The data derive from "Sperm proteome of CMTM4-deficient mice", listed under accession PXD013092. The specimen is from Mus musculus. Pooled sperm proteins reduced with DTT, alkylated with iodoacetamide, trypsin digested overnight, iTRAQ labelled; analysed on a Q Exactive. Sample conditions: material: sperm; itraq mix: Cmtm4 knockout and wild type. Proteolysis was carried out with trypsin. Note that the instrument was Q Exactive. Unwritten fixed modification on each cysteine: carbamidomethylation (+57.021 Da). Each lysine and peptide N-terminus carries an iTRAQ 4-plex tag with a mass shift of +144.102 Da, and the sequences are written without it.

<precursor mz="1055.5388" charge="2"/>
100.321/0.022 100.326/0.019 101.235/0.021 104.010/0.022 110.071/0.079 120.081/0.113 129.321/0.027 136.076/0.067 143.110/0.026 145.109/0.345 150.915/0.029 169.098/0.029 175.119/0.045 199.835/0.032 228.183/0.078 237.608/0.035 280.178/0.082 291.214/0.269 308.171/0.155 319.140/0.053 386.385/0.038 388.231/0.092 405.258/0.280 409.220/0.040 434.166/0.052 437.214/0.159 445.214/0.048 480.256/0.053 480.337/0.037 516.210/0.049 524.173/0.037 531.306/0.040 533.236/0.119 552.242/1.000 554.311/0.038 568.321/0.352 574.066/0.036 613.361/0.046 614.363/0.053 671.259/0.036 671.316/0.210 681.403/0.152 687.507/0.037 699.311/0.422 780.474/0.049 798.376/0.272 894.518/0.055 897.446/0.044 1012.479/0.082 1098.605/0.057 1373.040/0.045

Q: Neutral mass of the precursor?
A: Neutral mass = 2 × (m/z − 1.00728) = 2109.063 Da.

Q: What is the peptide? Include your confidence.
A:
- YEDFVVDGFNVLYNK: 99%

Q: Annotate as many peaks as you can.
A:
120.08 F immonium
136.08 Y immonium
145.11 whole tag
280.18 a1+
291.21 y1+
308.17 b1+
319.14 int. GFN
388.23 y2-NH3+
405.26 y2+
409.22 a2+
434.17 int. DGFN
437.21 b2+
552.24 b3+
568.32 y3+
671.32 a4+
681.40 y4+
699.31 b4+
780.47 y5+
798.38 b5+
894.52 y6+
897.45 b6+
1012.48 b7+
1098.61 y8+